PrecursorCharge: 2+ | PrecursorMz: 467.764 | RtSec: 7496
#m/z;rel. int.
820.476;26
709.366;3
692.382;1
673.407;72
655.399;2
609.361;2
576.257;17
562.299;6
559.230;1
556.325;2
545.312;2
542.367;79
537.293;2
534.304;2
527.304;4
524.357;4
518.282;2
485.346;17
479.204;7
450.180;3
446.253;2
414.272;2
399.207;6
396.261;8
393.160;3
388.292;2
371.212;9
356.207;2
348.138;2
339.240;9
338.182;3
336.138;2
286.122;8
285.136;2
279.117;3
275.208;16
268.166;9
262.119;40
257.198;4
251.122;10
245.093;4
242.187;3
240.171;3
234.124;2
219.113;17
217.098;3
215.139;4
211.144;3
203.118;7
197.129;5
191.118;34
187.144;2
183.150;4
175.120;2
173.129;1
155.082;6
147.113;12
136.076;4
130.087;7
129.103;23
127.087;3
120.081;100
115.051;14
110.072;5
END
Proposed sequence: (carb)-AFMGPLKK
How sure: confident
Modifications: carbamylation on the N-terminus | Chemical formula: C43H71N11O10S | Calculated monoisotopic mass: 933.5106 Da | Matched intensity: 75% | From protein: Large ribosomal subunit protein uL3 (RPL3, P39023) | Location: 387-394 | Residues the ladder does not order: none
Peak identities:
b1: 115.051
immonium F: 120.081
int. GP-CO: 127.087
y1-H2O: 129.103
y1-NH3: 130.087
y1: 147.113
int. GP: 155.082
int. PL-CO: 183.150
int. PL: 211.144
a2: 234.124
int. LK: 242.187
int. FM-CO: 251.122
y2-H2O: 257.198
b2: 262.119
int. GPL: 268.166
y2: 275.208
int. FM: 279.117
int. MGP: 286.122
int. FMG: 336.138
int. PLK: 339.240
y3: 388.292
b3: 393.160
int. GPLK: 396.261
int. MGPL: 399.207
b4: 450.180
y4: 485.346
y5: 542.367
y6: 673.407
y7: 820.476

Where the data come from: The sample was taken from Homo sapiens. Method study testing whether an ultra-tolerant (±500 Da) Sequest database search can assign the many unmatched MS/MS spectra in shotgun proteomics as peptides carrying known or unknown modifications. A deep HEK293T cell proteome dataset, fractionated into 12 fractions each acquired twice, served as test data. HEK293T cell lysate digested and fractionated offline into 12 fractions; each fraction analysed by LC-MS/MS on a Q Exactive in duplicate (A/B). Sample conditions: strain: HEK293T; material: cells; method: Q Exactive, data-dependent MS/MS. Protein digestion was performed with trypsin. For these spectra the fragmentation method was HCD.